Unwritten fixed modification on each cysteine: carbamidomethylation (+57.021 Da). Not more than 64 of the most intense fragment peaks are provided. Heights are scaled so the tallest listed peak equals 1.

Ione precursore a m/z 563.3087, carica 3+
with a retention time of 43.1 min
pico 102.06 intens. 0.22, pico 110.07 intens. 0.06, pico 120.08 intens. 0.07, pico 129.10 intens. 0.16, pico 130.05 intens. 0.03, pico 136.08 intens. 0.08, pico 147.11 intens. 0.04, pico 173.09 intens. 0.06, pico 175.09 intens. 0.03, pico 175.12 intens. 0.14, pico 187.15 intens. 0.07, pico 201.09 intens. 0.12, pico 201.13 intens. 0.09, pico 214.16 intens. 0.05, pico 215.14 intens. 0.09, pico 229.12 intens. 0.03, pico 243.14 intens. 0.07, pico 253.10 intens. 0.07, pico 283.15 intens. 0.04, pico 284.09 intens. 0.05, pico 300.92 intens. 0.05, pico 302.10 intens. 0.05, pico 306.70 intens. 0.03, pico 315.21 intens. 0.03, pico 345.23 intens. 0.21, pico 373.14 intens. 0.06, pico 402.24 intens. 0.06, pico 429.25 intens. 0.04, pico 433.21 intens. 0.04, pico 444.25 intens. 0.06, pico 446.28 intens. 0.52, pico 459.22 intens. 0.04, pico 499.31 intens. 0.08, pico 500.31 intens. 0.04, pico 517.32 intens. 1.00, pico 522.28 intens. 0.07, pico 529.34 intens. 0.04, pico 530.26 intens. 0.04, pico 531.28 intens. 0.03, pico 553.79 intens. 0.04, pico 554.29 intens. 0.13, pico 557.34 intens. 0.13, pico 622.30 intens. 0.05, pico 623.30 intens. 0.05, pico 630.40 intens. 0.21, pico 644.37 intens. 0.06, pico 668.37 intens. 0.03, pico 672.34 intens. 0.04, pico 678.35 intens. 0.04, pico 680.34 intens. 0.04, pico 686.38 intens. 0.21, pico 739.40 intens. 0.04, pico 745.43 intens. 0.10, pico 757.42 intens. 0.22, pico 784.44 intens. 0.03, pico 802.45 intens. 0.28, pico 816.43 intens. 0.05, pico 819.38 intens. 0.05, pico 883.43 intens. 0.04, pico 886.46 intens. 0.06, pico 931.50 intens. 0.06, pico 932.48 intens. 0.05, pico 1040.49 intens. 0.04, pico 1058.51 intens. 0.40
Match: KVSELEAEGDIATGIR
Estimated probability: 99%
Elemental formula: C71H122N20O27; Intensity explained: 75%; Cleavages seen: 12 of 15; Precursor neutral mass: 1686.904 Da; Stretches of unproven order: K1-S3, G14-I15
Identified fragments:
pico 102.06 intens. 0.22 imm(E), pico 110.07 intens. 0.06 ?, pico 120.08 intens. 0.07 ?, pico 129.10 intens. 0.16 ?, pico 130.05 intens. 0.03 ?, pico 136.08 intens. 0.08 ?, pico 147.11 intens. 0.04 ?, pico 173.09 intens. 0.06 internal AT, pico 175.09 intens. 0.03 ?, pico 175.12 intens. 0.14 y1, pico 187.15 intens. 0.07 ?, pico 201.09 intens. 0.12 internal EA, pico 201.13 intens. 0.09 internal DI-CO, pico 214.16 intens. 0.05 ?, pico 215.14 intens. 0.09 internal EL-CO, pico 229.12 intens. 0.03 internal DI, pico 243.14 intens. 0.07 internal EL, pico 253.10 intens. 0.07 ?, pico 283.15 intens. 0.04 ?, pico 284.09 intens. 0.05 internal EGD-H2O, pico 300.92 intens. 0.05 ?, pico 302.10 intens. 0.05 internal EGD, pico 306.70 intens. 0.03 y6-H2O++, pico 315.21 intens. 0.03 b3, pico 345.23 intens. 0.21 y3, pico 373.14 intens. 0.06 internal AEGD, pico 402.24 intens. 0.06 ?, pico 429.25 intens. 0.04 y4-NH3, pico 433.21 intens. 0.04 ?, pico 444.25 intens. 0.06 b4, pico 446.28 intens. 0.52 y4, pico 459.22 intens. 0.04 ?, pico 499.31 intens. 0.08 y5-H2O, pico 500.31 intens. 0.04 ?, pico 517.32 intens. 1.00 y5, pico 522.28 intens. 0.07 ?, pico 529.34 intens. 0.04 a5, pico 530.26 intens. 0.04 ?, pico 531.28 intens. 0.03 ?, pico 553.79 intens. 0.04 ?, pico 554.29 intens. 0.13 ?, pico 557.34 intens. 0.13 b5, pico 622.30 intens. 0.05 ?, pico 623.30 intens. 0.05 ?, pico 630.40 intens. 0.21 y6, pico 644.37 intens. 0.06 ?, pico 668.37 intens. 0.03 b6-H2O, pico 672.34 intens. 0.04 ?, pico 678.35 intens. 0.04 y13-H2O++, pico 680.34 intens. 0.04 ?, pico 686.38 intens. 0.21 b6, pico 739.40 intens. 0.04 b7-H2O, pico 745.43 intens. 0.10 y7, pico 757.42 intens. 0.22 b7, pico 784.44 intens. 0.03 y8-H2O, pico 802.45 intens. 0.28 y8, pico 816.43 intens. 0.05 ?, pico 819.38 intens. 0.05 ?, pico 883.43 intens. 0.04 ?, pico 886.46 intens. 0.06 b8, pico 931.50 intens. 0.06 y9, pico 932.48 intens. 0.05 ?, pico 1040.49 intens. 0.04 b10-H2O, pico 1058.51 intens. 0.40 b10

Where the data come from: Sample conditions: material: bacterial cells; medium: meat simulation medium; time: exponential growth phase. For digestion, trypsin was used. Peptides were fragmented with HCD and the spectra were recorded on Q Exactive HF-X.